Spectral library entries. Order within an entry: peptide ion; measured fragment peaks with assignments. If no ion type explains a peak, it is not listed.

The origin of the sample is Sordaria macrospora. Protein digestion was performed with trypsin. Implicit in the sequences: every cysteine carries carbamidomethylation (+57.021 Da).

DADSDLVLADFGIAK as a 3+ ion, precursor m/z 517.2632
{120.079, 0.17} = F immonium
{129.102, 0.13} = y1-H2O
{147.112, 0.10} = y1
{157.134, 0.17} = internal LA-CO
{159.076, 0.44} = a2
{185.055, 0.05} = internal DS-H2O
{185.128, 0.12} = internal LA
{185.164, 0.09} = internal LV-CO
{187.071, 0.23} = b2
{200.140, 0.02} = y2-H2O
{201.123, 0.08} = y2-NH3
{203.066, 0.07} = internal DS
{213.158, 0.05} = internal LV
{218.149, 0.21} = y2
{229.118, 0.05} = internal DL
{300.081, 0.06} = internal DSD-H2O
{300.153, 0.06} = internal LAD
{302.097, 0.16} = b3
{316.148, 0.13} = internal SDL
{318.093, 0.31} = internal DSD
{320.124, 0.16} = internal DFG
{328.184, 0.02} = internal DLV
{331.234, 0.12} = y3
{371.116, 0.09} = b4-H2O
{388.254, 0.14} = y4
{389.128, 0.08} = b4
{389.214, 0.04} = internal FGIA
{391.162, 0.18} = internal ADFG
{431.177, 0.18} = internal DSDL
{433.208, 0.04} = internal DFGI
{486.147, 0.23} = b5-H2O
{504.155, 0.29} = b5
{535.324, 0.57} = y5
{589.245, 0.04} = a6
{599.230, 0.08} = b6-H2O
{617.237, 0.35} = b6
{650.351, 0.62} = y6
{698.290, 0.05} = b7-H2O
{716.309, 0.12} = b7
{721.388, 1.00} = y7
{834.467, 0.82} = y8
{933.545, 0.08} = y9
Assignment confidence: 99%

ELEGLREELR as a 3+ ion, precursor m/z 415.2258
{86.095, 0.40} = L/I immonium
{102.055, 0.20} = a1
{112.087, 0.03} = R-NH3 immonium
{175.119, 0.18} = y1
{187.071, 0.02} = internal EG
{215.139, 0.12} = a2
{225.123, 0.10} = b2-H2O
{271.176, 0.01} = y2-NH3
{288.203, 0.30} = y2
{343.185, 0.03} = y5-NH3++
{351.699, 0.12} = y5++
{354.166, 0.02} = b3-H2O
{408.242, 0.04} = y6++
{417.246, 0.05} = y3
{427.748, 0.03} = y7-H2O++
{428.240, 0.03} = y7-NH3++
{456.258, 0.01} = internal EGLR
{501.272, 0.56} = y8++
{528.276, 0.02} = y4-H2O
{546.290, 0.08} = y4
{670.390, 0.01} = a6
{685.361, 0.04} = y5-NH3
{698.383, 0.03} = b6
{827.423, 0.04} = b7
{872.494, 1.00} = y7
{983.526, 0.46} = y8-H2O
{1114.623, 0.07} = y9
Assignment confidence: 99%

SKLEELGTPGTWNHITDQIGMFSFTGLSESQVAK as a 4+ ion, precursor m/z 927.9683
{288.133, 0.02} = internal TW
{311.207, 0.02} = b3-H2O
{315.166, 0.02} = internal SQV
{317.218, 0.07} = y3
{318.144, 0.03} = internal SFT-H2O
{329.217, 0.02} = b3
{336.153, 0.02} = internal SFT
{372.175, 0.02} = internal LEE
{428.251, 0.02} = y4-NH3
{432.169, 0.01} = internal SESQ
{445.274, 0.04} = y4
{458.258, 0.02} = b4
{510.266, 0.01} = y10++
{532.310, 0.16} = y5
{587.298, 0.02} = b5
{661.349, 0.20} = y6
{700.388, 0.07} = b6
{731.349, 0.01} = y7-NH3
{748.380, 0.56} = y7
{757.403, 0.03} = b7
{840.444, 0.04} = b8-H2O
{841.435, 0.02} = b8-NH3
{858.454, 0.14} = b8
{861.464, 0.20} = y8
{901.469, 0.01} = y9-NH3
{918.491, 0.70} = y9
{1001.507, 0.02} = y10-H2O
{1019.536, 0.50} = y10
{1146.553, 0.05} = b21-NH3++
{1148.578, 0.04} = y21++
{1166.604, 0.18} = y11
{1235.624, 0.10} = y12-H2O
{1253.634, 0.19} = y12
{1400.713, 0.03} = y13
{1401.706, 0.04} = y13 13C
{1550.756, 0.02} = b14
{1663.817, 0.05} = b15
{1738.838, 0.01} = y32-NH3++
{1879.909, 0.13} = b17
{1989.955, 0.10} = b18-H2O
{2007.967, 0.48} = b18
{2103.023, 0.06} = b19-H2O
{2121.055, 0.28} = b19
{2160.066, 0.18} = b20-H2O
{2178.070, 1.00} = b20
{2456.185, 0.15} = b22
{2525.207, 0.36} = b23-H2O
{2543.208, 0.05} = b23
{2791.315, 0.05} = b25
Assignment confidence: 90%

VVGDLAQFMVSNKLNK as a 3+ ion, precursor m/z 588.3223
{129.102, 0.09} = y1-H2O
{130.086, 0.02} = y1-NH3
{147.112, 0.07} = y1
{157.133, 0.02} = internal LA-CO
{171.149, 1.00} = a2
{185.128, 0.02} = internal LA
{199.144, 0.22} = b2
{200.102, 0.06} = internal AQ
{243.144, 0.01} = y2-H2O
{244.129, 0.01} = y2-NH3
{261.155, 0.12} = y2
{272.123, 0.07} = internal VGD
{279.117, 0.01} = internal FM
{286.139, 0.27} = internal GDL
{300.156, 0.01} = internal DLA
{313.188, 0.03} = internal LAQ
{330.176, 0.03} = internal SNK
{347.171, 0.03} = internal AQF
{357.175, 0.15} = internal GDLA
{374.238, 0.05} = y3
{385.206, 0.01} = internal VGDL
{429.242, 0.01} = internal VSNK
{443.258, 0.01} = internal SNKL
{502.334, 0.06} = y4
{604.825, 0.01} = y10++
{616.375, 0.07} = y5
{640.340, 0.06} = y11++
{683.364, 0.02} = b7
{686.382, 0.05} = y6-NH3
{696.882, 0.02} = y12++
{703.408, 0.37} = y6
{782.909, 0.13} = y14++
{802.479, 0.23} = y7
{832.444, 0.03} = y15++
{916.498, 0.02} = y8-NH3
{933.516, 0.39} = y8
{1080.587, 0.59} = y9
{1191.613, 0.14} = y10-NH3
{1208.644, 0.20} = y10
Assignment confidence: 99%